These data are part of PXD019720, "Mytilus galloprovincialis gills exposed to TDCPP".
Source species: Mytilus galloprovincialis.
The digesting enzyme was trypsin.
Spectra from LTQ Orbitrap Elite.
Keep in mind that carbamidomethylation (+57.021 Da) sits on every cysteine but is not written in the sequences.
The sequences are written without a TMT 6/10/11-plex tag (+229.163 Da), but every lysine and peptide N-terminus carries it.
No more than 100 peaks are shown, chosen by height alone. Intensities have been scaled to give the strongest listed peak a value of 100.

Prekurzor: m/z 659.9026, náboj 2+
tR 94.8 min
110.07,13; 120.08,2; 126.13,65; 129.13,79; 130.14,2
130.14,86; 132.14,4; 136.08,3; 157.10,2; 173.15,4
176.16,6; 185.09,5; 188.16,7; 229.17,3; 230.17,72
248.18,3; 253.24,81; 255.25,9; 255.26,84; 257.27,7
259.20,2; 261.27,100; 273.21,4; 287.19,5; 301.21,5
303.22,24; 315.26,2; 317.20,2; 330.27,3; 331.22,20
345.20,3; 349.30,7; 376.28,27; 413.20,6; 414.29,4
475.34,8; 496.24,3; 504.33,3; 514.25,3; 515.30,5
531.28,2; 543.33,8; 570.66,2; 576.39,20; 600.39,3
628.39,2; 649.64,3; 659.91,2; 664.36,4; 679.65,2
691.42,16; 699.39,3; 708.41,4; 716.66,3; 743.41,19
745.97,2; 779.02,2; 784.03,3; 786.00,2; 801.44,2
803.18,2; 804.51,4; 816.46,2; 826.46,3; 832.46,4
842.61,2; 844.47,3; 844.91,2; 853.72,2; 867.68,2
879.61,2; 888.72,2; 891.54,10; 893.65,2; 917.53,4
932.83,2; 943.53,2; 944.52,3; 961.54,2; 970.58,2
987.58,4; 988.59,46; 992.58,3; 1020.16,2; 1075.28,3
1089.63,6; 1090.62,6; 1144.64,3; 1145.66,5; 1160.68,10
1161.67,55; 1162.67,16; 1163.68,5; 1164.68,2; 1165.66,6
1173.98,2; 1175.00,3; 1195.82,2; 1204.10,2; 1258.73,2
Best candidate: TPSLDTVK 99%
Mods: only the fixed ones; Theoretical neutral mass: 1317.7910 Da; Share of listed intensity explained: 47%; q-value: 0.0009; Observed mass: 1317.791 Da
Ion assignments: reporter ion (130.14); reporter ion (129.13); whole tag (230.17); reporter ion (126.13); y7 (988.59); y1 (376.28); a1 (303.22); b1 (331.22); y3 (576.39); b5 (743.41); y4 (691.42); y6 (891.54); y2 (475.34); PSLD internal (413.20); b3 (515.30); y5 (804.51); b6-H2O (826.46); b6 (844.47); PSLDT internal (514.25); a4 (600.39); y7-H2O (970.58); b7 (943.53); reporter ion (130.14); b4 (628.39); precursor++ (659.91)